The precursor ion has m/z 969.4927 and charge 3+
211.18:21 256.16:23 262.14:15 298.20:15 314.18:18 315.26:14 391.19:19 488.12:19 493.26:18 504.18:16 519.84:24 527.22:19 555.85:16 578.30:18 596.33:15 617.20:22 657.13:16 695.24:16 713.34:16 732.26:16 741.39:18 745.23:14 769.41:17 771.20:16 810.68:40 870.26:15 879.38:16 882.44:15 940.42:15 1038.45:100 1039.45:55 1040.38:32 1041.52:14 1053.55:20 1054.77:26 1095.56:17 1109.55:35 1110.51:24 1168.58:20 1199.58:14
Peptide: LIHELYLGSGDLNVLTEC(+57.02)FDLLESR
Estimated probability: 0.99
Mods: carbamidomethylation on C18 | Matched intensity: 42% | Bonds covered: 11 of 24 | Source protein: Response regulator aspartate phosphatase J (rapJ, O34327) | Order taken from the database: L1-E4, L5-Y6, G8-N13, V14-T16, F19-D20, S24-R25
Annotation: 262.14 [y2]; 391.19 [y3]; 504.18 [y4]; 617.20 [y5]; 879.38 [y7]; 1039.45 [y8]; 1168.58 [y9]; 493.26 [b4]; 769.41 [b6]; 882.44 [b7]; 713.34 [b13²⁺]; 870.26 [b16²⁺]; 810.68 [b15-H2O²⁺]; 578.30 [a5]; 732.26 [y6 or y12-H2O²⁺]; 741.39 [y12²⁺ or a6]; 1040.38 [y8 isotope]

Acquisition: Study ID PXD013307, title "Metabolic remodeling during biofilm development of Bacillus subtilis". Organism: Bacillus subtilis subsp. subtilis NCIB 3610 = ATCC 6051 = DSM 10. Recorded for this sample: strain: NCIB 3610; material: pellicle biofilm cells; time: 28 h. Digestion: trypsin. Peptides were fragmented with HCD. The fragment scans are low resolution (about ±0.5 m/z).